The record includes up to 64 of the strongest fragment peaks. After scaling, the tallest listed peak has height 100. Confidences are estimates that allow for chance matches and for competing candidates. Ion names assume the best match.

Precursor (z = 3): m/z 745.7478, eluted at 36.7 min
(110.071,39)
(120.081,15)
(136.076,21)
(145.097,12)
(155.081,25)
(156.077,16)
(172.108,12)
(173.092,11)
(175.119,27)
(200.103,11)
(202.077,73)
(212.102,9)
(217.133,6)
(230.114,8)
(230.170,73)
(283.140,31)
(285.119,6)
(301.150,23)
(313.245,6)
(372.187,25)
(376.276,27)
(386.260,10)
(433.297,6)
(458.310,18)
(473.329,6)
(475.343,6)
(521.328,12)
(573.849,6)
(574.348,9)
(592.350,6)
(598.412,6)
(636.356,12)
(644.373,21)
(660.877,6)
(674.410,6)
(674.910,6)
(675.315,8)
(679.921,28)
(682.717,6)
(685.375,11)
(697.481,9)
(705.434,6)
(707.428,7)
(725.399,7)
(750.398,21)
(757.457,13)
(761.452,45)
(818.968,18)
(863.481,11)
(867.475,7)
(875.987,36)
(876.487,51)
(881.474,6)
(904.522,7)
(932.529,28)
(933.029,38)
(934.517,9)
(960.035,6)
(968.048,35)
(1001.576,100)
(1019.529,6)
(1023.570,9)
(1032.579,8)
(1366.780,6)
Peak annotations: 120.081 immonium F, 136.076 immonium Y, 145.097 a2+, 155.081 b2-H2O+, 172.108 internal QA-CO, 173.092 b2+, 175.119 y1+, 200.103 internal QA, 212.102 internal TQ-H2O, 230.114 internal TQ, 230.170 tag ion, 283.140 b3-H2O+, 301.150 b3+, 372.187 b4+, 458.310 y4+, 521.328 internal YK(tmt), 636.356 internal DYK(tmt), 644.373 y6+, 679.921 y10++, 750.398 internal NDYK(tmt), 757.457 y7+, 761.452 y11++, 818.968 y12++, 867.475 y13-NH3++, 875.987 y13++, 876.487 y13++ isotope, 904.522 y8+, 932.529 y14++, 933.029 y14++ isotope, 968.048 y15++, 1001.576 y9+, 1023.570 y16-NH3++
Call: ATQALNDYK(tmt)PFLGEGILR
Conf.: confident
Modified residues: a TMT 6/10/11-plex tag on K9; Chemical formula: C99[13C]4H164N25[15N]O29; Error: -2.1 ppm; Neutral mass: 2234.222 Da; Residues whose order the peaks leave open: A1-T2, G13-E14, G15-L17

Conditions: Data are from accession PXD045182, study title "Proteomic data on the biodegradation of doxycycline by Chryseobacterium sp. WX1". organism=Chryseobacterium sp. P567. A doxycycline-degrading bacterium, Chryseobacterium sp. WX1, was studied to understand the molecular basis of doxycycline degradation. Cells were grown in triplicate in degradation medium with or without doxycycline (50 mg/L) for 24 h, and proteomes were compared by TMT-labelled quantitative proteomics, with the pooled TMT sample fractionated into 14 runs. Sample conditions: strain: WX1; material: cells; time: 24 h; medium: doxycycline degradation medium. Protease used: trypsin. MS/MS on Orbitrap Exploris 480, fragmentation by HCD.